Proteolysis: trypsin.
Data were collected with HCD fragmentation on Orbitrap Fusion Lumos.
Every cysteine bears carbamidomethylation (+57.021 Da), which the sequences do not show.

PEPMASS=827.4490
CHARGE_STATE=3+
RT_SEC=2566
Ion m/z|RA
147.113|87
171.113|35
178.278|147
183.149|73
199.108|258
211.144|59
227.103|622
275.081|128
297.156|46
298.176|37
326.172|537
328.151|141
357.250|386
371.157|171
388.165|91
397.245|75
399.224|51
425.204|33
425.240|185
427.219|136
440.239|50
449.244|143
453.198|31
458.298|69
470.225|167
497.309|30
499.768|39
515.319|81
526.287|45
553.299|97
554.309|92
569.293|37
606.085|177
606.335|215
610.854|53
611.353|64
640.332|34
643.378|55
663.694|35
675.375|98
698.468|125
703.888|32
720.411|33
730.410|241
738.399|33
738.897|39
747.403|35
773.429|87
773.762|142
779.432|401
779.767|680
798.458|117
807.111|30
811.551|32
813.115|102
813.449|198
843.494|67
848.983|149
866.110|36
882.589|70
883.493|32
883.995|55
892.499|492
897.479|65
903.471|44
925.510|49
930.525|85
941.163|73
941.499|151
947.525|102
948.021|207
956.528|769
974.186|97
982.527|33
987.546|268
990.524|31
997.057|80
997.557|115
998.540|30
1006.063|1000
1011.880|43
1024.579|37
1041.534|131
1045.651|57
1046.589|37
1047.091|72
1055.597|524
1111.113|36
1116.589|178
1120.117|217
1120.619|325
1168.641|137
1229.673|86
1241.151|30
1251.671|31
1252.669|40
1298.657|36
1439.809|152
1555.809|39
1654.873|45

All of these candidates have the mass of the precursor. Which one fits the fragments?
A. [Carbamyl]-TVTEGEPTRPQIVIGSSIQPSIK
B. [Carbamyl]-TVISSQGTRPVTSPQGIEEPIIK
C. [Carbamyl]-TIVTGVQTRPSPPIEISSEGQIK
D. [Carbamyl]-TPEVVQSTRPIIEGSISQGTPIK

[Carbamyl]-TPEVVQSTRPIIEGSISQGTPIK, candidate D. A count of matched b and y ions gives 2 for A, 3 for B, 3 for C and 27 for D.

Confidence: 85%
Peak assignments: 147.113 -> y1, 357.250 -> y3, 458.298 -> y4, 515.319 -> y5, 643.378 -> y6, 730.410 -> y7, 843.494 -> y8, 930.525 -> y9, 987.546 -> y10, 1116.589 -> y11, 1229.673 -> y12, 1439.809 -> y14, 720.411 -> y14++, 798.458 -> y15++, 848.983 -> y16++, 892.499 -> y17++, 956.528 -> y18++, 1006.063 -> y19++, 1055.597 -> y20++, 1120.117 -> y21++, 1168.641 -> y22++, 779.432 -> y22+++, 371.157 -> b3, 470.225 -> b4, 569.293 -> b5, 1041.534 -> b9, 1251.671 -> b11, 747.403 -> b13++, 497.309 -> y5-H2O, 606.335 -> y12-H2O++, 883.493 -> y17-H2O++, 883.995 -> y17-NH3++, 947.525 -> y18-H2O++, 948.021 -> y18-NH3++, 997.057 -> y19-H2O++, 997.557 -> y19-NH3++, 1046.589 -> y20-H2O++, 1047.091 -> y20-NH3++, 1111.113 -> y21-H2O++, 738.399 -> b13-H2O++, 171.113 -> internal-TP-CO, 183.149 -> internal-PI-CO, 199.108 -> internal-TP, 211.144 -> internal-PI, 227.103 -> internal-PE, 326.172 -> internal-PEV, 425.240 -> internal-PEVV, 553.299 -> internal-PEVVQ, 640.332 -> internal-PEVVQS, 738.897 -> b13-H2O++ isotope, 779.767 -> y22+++ isotope, 1120.619 -> y21++ isotope, 1252.669 -> b11 isotope